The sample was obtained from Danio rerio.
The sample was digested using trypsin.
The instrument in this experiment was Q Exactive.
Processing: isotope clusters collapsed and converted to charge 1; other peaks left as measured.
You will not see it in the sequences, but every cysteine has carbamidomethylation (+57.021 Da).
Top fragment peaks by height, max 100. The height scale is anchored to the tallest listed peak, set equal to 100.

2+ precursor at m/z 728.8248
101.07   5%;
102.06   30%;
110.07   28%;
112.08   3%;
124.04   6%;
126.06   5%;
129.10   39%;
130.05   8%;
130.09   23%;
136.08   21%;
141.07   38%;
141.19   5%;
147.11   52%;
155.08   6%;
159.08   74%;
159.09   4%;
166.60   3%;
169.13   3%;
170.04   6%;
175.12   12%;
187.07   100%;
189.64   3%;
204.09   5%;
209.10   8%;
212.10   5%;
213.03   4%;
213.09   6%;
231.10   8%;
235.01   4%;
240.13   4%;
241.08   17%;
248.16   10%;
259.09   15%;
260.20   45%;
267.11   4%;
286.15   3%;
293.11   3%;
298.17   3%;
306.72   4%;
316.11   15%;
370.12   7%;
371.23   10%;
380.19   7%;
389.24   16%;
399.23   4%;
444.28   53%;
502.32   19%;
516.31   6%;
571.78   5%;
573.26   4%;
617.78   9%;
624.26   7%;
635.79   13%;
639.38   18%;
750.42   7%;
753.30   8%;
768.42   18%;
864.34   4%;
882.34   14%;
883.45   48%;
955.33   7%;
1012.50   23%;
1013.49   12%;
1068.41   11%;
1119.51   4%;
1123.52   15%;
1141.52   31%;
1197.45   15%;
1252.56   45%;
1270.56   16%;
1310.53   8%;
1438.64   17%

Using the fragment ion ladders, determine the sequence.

Converting the precursor at m/z 728.8248 (2+) to neutral mass gives 1455.635 Da.

Reading from the C-terminal end, the y series starts at water plus a proton (19.018):
y1 147.11: +128.09 = K
y2 260.20: +113.09 = L/I
y3 389.24: +129.04 = E
y4 502.32: +113.08 = L/I
y5 639.38: +137.06 = H
y6 768.42: +129.04 = E
y7 883.45: +115.03 = D
y8 1012.50: +129.05 = E
Remainder from the last y ion to MH+: 444.14 = residues left unassigned

b series (read from the N-terminus; start 1.007, a proton):
b(n) 187.07: +186.06 = possibly W, or A + D, or E + G
b(n) 316.11: +129.04 = E
b(n) 955.33: +639.22 = residues left unassigned
b(n) 1068.41: +113.08 = L/I
b(n) 1197.45: +129.04 = E
b(n) 1310.53: +113.08 = L/I
From the last b ion to the whole peptide (MH+ - H2O): 128.10 = K

b 316.11 plus y 1012.50 differs from the neutral mass plus two protons by 129.04 = E

These steps get as far as (186.06 Da)EEEDEHLELK, leaving the gaps open. Mass does not tell L from I, so L stands for either.

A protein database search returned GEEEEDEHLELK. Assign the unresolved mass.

Gap 186.06 -> GE (186.064)
Whole peptide: calculated 1455.637 Da, measured 1455.635.

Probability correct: 0.99
Assignments: y1 (147.11), y2 (260.20), y3 (389.24), y4 (502.32), y5 (639.38), y6 (768.42), y7 (883.45), y8 (1012.50), y9 (1141.52), y10 (1270.56), y10^2+ (635.79), b2 (187.07), b3 (316.11), b8 (955.33), b9 (1068.41), b10 (1197.45), b11 (1310.53), y1-H2O (129.10), y1-NH3 (130.09), y3-H2O (371.23), y6-H2O (750.42), y9-H2O (1123.52), y10-H2O (1252.56), a2 (159.08), int EE-CO (231.10), int EE-H2O (241.08), int EE (259.09), int EHL (380.19), imm E (102.06), imm H (110.07)